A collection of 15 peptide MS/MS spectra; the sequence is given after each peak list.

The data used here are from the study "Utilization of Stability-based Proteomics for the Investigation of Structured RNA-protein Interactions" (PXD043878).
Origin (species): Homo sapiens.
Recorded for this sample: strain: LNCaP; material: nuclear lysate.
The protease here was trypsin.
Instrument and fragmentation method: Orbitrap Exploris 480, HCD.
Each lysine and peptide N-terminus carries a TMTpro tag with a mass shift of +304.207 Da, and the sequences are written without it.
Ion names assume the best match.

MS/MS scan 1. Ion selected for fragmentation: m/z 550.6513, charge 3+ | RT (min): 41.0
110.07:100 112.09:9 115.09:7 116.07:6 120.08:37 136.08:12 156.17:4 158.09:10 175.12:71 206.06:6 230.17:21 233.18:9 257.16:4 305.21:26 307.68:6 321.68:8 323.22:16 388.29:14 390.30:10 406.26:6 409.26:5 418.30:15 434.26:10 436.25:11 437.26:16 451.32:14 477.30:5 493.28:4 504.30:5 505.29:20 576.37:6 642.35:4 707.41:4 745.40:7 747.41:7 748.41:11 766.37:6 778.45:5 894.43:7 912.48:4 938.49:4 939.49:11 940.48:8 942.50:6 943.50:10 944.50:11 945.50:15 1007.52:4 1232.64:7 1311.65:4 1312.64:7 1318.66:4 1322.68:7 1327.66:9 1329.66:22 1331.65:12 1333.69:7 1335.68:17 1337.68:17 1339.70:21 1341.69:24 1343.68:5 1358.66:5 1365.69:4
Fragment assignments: 175.12 y_1, 434.26 y_4++, 1232.64 y_7, 418.30 b_1, 912.48 b_5, 158.09 y_1-NH3, 390.30 a_1, 112.09 imm(R-NH3), 120.08 imm(F), 305.21 intact tag
Candidate: IMFSEMKR (probable, 95%)

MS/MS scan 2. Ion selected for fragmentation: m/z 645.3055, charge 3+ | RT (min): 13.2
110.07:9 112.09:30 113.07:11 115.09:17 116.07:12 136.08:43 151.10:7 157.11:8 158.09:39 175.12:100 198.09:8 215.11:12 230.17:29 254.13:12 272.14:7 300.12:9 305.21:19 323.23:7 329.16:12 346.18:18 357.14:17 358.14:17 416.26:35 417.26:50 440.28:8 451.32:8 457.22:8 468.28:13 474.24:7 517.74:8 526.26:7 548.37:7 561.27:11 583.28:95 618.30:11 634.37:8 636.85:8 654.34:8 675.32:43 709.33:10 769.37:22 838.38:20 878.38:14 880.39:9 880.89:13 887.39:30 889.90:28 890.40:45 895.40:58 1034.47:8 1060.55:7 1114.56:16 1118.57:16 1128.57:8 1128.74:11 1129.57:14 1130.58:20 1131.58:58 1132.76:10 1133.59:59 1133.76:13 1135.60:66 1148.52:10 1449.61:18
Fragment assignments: 175.12 y_1, 346.18 y_4, 474.24 y_5, 561.27 y_6, 618.30 y_7, 675.32 y_8, 838.38 y_9, 895.40 y_10, 526.26 y_11++, 583.28 y_12++, 468.28 b_1, 654.34 b_3, 769.37 b_4, 157.11 y_1-H2O, 158.09 y_1-NH3, 215.11 y_2-NH3, 272.14 y_3-NH3, 329.16 y_4-NH3, 457.22 y_5-NH3, 878.38 y_10-NH3, 1034.47 y_11-NH3, 517.74 y_11-NH3++, 1148.52 y_12-NH3, 1449.61 y_15-NH3, 440.28 a_1, 112.09 imm(R-NH3), 136.08 imm(Y), 305.21 intact tag
Candidate: YGEDNRGYGGSQGGGR (confident, 99%)

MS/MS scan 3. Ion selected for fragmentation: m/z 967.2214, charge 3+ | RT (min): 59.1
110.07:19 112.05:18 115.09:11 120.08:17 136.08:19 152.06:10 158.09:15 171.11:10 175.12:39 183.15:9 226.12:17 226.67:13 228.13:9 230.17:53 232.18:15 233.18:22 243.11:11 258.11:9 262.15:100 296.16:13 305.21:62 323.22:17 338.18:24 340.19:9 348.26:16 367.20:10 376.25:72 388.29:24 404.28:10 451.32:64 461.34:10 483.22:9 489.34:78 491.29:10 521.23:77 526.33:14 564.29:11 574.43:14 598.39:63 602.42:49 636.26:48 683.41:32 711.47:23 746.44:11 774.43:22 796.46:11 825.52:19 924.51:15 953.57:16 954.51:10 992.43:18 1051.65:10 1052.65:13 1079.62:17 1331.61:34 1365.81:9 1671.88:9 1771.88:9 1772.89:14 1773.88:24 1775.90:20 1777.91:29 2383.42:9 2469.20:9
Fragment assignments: 451.32 y_1, 598.39 y_2, 711.47 y_3, 825.52 y_4, 953.57 y_5, 1052.65 y_6, 491.29 b_1, 1051.65 b_3, 526.33 b_3++, 1365.81 b_6, 683.41 b_6++, 924.51 b_10++, 483.22 PQQE internal, 120.08 imm(F), 305.21 intact tag
Candidate: WKQLSNPQQEVQNIFK (confident, 99%)

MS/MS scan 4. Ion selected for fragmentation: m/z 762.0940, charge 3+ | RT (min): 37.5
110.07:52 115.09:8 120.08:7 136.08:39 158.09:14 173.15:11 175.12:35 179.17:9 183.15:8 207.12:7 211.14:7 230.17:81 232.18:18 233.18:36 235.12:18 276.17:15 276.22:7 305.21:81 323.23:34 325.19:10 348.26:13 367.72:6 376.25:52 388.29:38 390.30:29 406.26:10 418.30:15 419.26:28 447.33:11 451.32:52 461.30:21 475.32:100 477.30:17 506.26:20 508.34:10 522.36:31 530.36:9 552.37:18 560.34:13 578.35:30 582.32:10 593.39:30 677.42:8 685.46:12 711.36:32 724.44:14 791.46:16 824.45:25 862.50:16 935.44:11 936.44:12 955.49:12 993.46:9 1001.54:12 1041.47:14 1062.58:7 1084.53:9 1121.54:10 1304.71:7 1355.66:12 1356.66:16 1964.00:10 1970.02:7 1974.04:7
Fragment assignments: 451.32 y_1, 552.37 y_2, 419.26 b_1, 582.32 b_2, 711.36 b_3, 824.45 b_4, 955.49 b_5, 1084.53 b_6, 136.08 imm(Y), 305.21 intact tag
Candidate: NYELMESEKTK (confident, 99%)

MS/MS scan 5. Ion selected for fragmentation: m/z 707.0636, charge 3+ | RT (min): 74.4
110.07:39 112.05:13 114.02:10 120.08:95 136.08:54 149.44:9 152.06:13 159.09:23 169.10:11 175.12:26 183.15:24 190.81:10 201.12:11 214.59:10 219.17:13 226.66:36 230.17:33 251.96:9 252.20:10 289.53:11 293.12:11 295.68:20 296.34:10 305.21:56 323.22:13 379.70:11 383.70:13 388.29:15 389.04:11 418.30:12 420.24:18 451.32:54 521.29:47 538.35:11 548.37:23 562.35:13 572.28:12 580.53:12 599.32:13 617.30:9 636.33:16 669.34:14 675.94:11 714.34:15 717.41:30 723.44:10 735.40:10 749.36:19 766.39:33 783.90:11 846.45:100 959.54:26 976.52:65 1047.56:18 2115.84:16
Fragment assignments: 175.12 y_1, 572.28 y_4, 669.34 y_5, 766.39 y_6, 383.70 y_6++, 976.52 y_8, 1047.56 y_9, 420.24 b_1, 521.29 b_2, 717.41 b_4, 846.45 b_5, 959.54 b_6, 749.36 y_6-NH3, 169.10 AP internal, 120.08 imm(F), 136.08 imm(Y), 305.21 intact tag
Candidate: DTPVELLAPLPPYFSR (confident, 99%)

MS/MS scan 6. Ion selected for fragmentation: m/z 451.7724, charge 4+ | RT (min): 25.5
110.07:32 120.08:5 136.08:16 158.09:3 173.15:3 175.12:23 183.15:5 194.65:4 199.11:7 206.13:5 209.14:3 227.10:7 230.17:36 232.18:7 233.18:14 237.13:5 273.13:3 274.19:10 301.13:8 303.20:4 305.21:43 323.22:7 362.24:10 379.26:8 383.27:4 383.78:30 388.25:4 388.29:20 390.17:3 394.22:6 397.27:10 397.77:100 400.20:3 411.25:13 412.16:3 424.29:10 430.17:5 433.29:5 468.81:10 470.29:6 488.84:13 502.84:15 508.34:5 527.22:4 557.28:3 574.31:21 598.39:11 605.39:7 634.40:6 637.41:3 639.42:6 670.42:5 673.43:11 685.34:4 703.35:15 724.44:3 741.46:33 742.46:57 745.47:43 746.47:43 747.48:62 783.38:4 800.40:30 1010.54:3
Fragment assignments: 175.12 y_1, 274.19 y_2, 411.25 y_3, 206.13 y_3++, 574.31 y_4, 703.35 y_5, 800.40 y_6, 1010.54 y_8, 362.24 b_1, 397.77 b_2++, 502.84 b_4++, 158.09 y_1-NH3, 394.22 y_3-NH3, 557.28 y_4-NH3, 685.34 y_5-H2O, 783.38 y_6-NH3, 390.17 PEY internal, 400.20 YHV internal, 412.16 EYH-H2O internal, 430.17 EYH internal, 527.22 PEYH internal, 110.07 imm(H), 136.08 imm(Y), 305.21 intact tag
Candidate: GKPLPEYHVR (confident, 99%)

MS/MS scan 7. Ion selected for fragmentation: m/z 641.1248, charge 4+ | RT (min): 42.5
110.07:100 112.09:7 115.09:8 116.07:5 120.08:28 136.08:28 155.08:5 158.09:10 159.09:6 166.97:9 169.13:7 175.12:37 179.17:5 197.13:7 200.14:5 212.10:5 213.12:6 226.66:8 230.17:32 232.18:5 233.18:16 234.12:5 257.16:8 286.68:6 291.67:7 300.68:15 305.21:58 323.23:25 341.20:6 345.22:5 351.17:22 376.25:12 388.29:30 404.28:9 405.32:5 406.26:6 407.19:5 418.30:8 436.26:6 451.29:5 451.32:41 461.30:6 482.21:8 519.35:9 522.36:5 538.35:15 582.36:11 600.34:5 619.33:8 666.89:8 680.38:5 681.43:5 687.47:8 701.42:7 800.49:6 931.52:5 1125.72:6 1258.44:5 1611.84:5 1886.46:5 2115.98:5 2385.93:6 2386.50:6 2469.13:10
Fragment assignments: 451.32 y_1, 582.36 y_2, 681.43 y_3, 376.25 b_1, 257.16 b_2++, 600.34 b_3, 300.68 b_3++, 291.67 b_3-H2O++, 341.20 b_4-H2O++, 110.07 imm(H), 120.08 imm(F), 136.08 imm(Y), 305.21 intact tag
Candidate: AHSVYNFEKPVVMK (probable, 90%)

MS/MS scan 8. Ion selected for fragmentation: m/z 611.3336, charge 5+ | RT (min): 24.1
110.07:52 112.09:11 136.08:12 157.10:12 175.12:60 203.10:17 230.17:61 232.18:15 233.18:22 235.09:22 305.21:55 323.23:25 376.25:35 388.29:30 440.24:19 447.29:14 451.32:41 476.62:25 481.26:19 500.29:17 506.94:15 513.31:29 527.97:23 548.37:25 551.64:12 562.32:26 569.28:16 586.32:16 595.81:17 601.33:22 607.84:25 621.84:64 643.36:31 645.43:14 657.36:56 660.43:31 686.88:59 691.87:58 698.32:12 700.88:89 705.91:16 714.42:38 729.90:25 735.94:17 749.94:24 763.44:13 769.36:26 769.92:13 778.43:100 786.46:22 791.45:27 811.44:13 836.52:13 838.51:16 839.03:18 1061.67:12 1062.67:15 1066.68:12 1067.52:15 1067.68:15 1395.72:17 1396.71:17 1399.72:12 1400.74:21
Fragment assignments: 175.12 y_1, 440.24 y_3, 569.28 y_4, 698.32 y_5, 769.36 y_6, 601.33 y_7++, 729.90 y_10++, 778.43 y_11++, 551.64 y_12+++, 376.25 b_1, 447.29 b_2, 562.32 b_3, 481.26 b_7++, 586.32 b_9++, 621.84 b_10++, 657.36 b_11++, 1400.74 b_12, 700.88 b_12++, 769.92 y_11-NH3++, 691.87 b_12-H2O++, 110.07 imm(H), 112.09 imm(R-NH3), 305.21 intact tag
Candidate: AADGGERPLAASPPGTVKAEEHQR (confident, 99%)

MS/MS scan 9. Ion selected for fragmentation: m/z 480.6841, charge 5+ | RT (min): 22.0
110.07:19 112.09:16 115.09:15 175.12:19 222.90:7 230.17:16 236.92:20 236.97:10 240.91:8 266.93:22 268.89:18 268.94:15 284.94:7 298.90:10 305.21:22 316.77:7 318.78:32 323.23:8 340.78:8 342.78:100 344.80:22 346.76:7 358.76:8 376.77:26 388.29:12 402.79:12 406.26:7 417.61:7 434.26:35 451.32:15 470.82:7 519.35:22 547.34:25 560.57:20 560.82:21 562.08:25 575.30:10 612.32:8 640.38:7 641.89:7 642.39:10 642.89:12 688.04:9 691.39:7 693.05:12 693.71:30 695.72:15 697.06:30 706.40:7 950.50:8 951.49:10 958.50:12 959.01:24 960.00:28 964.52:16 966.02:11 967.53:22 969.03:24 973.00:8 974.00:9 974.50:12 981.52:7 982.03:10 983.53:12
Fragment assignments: 451.32 y_1, 470.82 y_3++, 519.35 y_4++, 417.61 y_6+++, 434.26 b_1, 547.34 b_2, 575.30 b_7++, 406.26 a_1, 112.09 imm(R-NH3), 305.21 intact tag
Candidate: ELMRGEEGRPGKK (probable, 90%)

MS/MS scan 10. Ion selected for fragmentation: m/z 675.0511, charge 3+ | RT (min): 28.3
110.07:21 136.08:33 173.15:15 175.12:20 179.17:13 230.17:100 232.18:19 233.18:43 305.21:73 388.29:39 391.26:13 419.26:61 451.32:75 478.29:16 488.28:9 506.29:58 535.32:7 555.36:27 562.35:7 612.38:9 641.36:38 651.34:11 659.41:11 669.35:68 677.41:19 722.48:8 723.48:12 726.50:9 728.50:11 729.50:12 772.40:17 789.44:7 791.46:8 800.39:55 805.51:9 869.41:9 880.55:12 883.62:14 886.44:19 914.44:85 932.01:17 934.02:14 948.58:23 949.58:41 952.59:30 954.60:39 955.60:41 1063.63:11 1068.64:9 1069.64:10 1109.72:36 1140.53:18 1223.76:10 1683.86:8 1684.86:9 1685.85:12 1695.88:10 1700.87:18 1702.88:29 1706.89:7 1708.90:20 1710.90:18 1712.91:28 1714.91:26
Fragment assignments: 451.32 y_1, 883.62 y_2, 1109.72 y_4, 555.36 y_4++, 1223.76 y_5, 612.38 y_5++, 419.26 b_1, 506.29 b_2, 669.35 b_3, 800.39 b_4, 914.44 b_5, 1140.53 b_7, 488.28 b_2-H2O, 651.34 b_3-H2O, 391.26 a_1, 478.29 a_2, 641.36 a_3, 772.40 a_4, 886.44 a_5, 562.35 EK internal, 659.41 PEK internal, 136.08 imm(Y), 305.21 intact tag
Candidate: NSYMNPEKK (confident, 99%)

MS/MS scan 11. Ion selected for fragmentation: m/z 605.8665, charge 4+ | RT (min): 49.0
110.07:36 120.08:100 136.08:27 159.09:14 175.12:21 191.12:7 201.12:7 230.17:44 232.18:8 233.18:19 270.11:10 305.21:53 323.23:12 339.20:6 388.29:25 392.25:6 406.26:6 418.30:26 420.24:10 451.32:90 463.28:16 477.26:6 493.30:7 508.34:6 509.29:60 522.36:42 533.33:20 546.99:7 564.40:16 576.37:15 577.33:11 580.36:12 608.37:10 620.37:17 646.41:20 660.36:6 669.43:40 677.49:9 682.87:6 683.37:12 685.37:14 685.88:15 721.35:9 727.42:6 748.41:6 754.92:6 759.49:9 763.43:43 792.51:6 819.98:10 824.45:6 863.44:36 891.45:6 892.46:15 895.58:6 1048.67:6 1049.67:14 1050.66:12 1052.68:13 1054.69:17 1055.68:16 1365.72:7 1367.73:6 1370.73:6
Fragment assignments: 451.32 y_1, 522.36 y_2, 669.43 y_3, 620.37 y_11+++, 406.26 b_1, 339.20 b_3++, 824.45 b_4, 763.43 b_8++, 509.29 b_8+++, 819.98 b_9++, 546.99 b_9+++, 660.36 b_3-NH3, 754.92 b_8-NH3++, 270.11 PGD internal, 120.08 imm(F), 305.21 intact tag
Candidate: TRDFKPGDLIFAK (confident, 99%)

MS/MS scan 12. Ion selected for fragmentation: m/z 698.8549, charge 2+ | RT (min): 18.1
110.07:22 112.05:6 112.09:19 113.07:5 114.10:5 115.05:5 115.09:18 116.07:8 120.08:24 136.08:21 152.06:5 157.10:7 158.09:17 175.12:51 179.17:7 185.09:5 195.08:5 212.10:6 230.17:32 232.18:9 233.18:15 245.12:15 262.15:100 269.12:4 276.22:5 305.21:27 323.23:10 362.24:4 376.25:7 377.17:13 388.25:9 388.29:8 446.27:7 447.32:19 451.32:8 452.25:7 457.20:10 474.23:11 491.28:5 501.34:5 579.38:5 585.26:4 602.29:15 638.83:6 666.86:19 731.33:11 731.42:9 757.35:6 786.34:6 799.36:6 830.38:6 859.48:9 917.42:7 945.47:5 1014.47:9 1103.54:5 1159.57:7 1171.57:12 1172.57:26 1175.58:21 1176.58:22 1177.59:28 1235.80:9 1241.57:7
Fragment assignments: 175.12 y_1, 262.15 y_2, 474.23 y_4, 602.29 y_5, 731.33 y_6, 945.47 y_8, 452.25 b_1, 158.09 y_1-NH3, 245.12 y_2-NH3, 457.20 y_4-NH3, 585.26 y_5-NH3, 501.34 b_2-CH4SO, 731.42 b_4-CH4SO, 859.48 b_5-CH4SO, 666.86 parent-CH4SO++, 112.09 imm(R-NH3), 305.21 intact tag
Candidate: M[Oxidation]ITEQPDSR (confident, 99%)

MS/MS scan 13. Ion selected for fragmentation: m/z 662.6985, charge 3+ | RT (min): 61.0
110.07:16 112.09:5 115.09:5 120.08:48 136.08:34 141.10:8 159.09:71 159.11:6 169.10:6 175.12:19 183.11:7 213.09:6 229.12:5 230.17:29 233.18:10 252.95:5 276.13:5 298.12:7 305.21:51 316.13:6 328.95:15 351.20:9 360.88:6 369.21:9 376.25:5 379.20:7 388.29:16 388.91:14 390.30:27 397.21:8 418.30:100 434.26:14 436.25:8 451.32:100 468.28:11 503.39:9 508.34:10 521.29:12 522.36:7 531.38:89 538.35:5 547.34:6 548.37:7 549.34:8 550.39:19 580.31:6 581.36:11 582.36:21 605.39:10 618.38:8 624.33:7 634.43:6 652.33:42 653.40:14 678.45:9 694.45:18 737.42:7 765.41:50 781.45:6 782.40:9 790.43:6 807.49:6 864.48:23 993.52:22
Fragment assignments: 451.32 y_1, 550.39 y_2, 678.45 y_3, 807.49 y_4, 434.26 b_1, 521.29 b_2, 652.33 b_3, 765.41 b_4, 864.48 b_5, 993.52 b_6, 624.33 a_3, 737.42 a_4, 159.09 imm(W), 305.21 intact tag
Candidate: ESMLVEWEQVK (confident, 99%)

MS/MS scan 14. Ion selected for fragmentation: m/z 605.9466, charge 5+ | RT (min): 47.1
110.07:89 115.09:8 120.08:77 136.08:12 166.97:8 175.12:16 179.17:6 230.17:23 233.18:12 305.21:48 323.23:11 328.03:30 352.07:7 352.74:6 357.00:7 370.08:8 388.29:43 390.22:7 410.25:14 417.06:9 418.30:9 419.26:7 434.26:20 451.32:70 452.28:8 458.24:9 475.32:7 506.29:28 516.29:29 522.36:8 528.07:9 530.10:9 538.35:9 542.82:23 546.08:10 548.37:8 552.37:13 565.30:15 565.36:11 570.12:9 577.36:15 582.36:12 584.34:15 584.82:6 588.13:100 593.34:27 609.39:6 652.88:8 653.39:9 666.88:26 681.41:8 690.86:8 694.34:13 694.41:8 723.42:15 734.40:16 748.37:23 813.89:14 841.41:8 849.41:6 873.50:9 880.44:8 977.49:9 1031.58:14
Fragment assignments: 451.32 y_1, 548.37 y_2, 352.74 y_3++, 410.25 y_4++, 1031.58 y_6, 516.29 y_6++, 584.82 y_7++, 390.22 y_7+++, 734.40 y_10++, 434.26 b_1, 565.30 b_2, 542.82 b_4++, 593.34 b_5++, 666.88 b_6++, 723.42 b_7++, 584.34 b_5-H2O++, 110.07 imm(H), 120.08 imm(F), 305.21 intact tag
Candidate: EMSKTFIIGELHPDDRPK (confident, 99%)

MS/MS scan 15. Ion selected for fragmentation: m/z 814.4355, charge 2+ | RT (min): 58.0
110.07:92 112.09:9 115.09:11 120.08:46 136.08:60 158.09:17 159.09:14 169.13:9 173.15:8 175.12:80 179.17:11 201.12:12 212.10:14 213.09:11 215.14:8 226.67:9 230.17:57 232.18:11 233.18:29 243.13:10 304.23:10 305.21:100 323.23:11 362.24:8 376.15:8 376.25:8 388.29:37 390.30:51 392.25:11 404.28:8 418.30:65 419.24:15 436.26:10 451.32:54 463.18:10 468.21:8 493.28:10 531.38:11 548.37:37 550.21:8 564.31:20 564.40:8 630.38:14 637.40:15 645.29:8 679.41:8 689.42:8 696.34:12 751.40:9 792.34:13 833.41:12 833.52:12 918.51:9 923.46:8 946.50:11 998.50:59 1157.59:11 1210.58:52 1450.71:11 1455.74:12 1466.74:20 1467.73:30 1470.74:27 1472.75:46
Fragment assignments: 175.12 y_1, 419.24 y_3, 998.50 y_8, 1210.58 y_10, 418.30 b_1, 630.38 b_3, 158.09 y_1-NH3, 390.30 a_1, 376.15 PDY internal, 463.18 PDYS internal, 550.21 PDYSS internal, 112.09 imm(R-NH3), 136.08 imm(Y), 305.21 intact tag
Candidate: LPDYSSIEIMR (probable, 90%)